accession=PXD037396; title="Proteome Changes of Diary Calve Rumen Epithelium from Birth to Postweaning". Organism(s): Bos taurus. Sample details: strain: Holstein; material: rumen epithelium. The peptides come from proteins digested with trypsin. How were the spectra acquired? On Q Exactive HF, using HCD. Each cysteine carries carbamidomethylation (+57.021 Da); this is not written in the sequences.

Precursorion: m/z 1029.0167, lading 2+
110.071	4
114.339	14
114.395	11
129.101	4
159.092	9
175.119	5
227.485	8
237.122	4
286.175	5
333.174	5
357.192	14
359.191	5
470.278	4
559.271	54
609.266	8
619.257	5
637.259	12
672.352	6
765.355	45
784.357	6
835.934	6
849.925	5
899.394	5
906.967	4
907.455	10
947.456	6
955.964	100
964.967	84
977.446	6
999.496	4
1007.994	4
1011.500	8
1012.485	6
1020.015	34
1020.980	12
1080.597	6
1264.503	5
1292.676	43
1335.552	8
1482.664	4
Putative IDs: no reliable match